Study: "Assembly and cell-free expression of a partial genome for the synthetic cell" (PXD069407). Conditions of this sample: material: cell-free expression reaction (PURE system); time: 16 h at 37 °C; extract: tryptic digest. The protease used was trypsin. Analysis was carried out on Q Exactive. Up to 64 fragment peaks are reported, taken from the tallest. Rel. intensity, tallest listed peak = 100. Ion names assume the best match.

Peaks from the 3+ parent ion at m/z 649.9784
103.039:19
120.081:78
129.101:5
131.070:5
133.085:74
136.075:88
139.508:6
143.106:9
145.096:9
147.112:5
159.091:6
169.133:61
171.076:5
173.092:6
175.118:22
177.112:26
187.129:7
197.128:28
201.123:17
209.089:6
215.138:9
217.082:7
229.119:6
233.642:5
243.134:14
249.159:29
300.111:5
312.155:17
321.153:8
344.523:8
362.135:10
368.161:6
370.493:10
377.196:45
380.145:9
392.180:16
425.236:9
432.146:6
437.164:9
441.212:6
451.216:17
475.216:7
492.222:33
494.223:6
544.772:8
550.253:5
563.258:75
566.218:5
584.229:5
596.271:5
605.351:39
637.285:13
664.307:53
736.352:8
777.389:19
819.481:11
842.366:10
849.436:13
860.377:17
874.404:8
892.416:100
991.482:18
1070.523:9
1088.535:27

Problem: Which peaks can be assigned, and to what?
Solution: y1 +R at 175.118, y3 +VC at 377.196, y4 +D at 492.222, y5 +A at 563.258, y6 +T at 664.307, y7 +L at 777.389, y8 +D at 892.416, y9 +V at 991.482, y10 +P at 1088.535, y10^2 at 544.772, b3 +LYD at 392.180, b7 at 860.377, y8-H2O at 874.404, y10-H2O at 1070.523, b4-H2O at 475.216, b7-H2O at 842.366, a2 at 249.159, internal TA-CO at 145.096, internal PV-CO at 169.133, internal TA at 173.092, internal PV at 197.128, internal DL-CO at 201.123, internal LT at 215.138, internal DT at 217.082, internal DL at 229.119, internal PVD at 312.155, internal YDT-H2O at 362.135, internal YGF at 368.161, internal YDT at 380.145, internal PVDL at 425.236, internal DTYG at 437.164, immonium F at 120.081, immonium Y at 136.075

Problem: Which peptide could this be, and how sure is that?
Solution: LYDTYGFPVDLTADVCR, 99%

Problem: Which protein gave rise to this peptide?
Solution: Alanine--tRNA ligase (alaS, Q8X3W8, Escherichia coli), residues 398 to 414.

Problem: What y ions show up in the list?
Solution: y1, y3, y4, y5, y6, y7, y8, y9 and y10.

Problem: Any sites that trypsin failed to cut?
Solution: Count: 0.

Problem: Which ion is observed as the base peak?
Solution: What appears at m/z 892.416 is y8, namely the last 8 residues (DLTADVCR), charge 1+.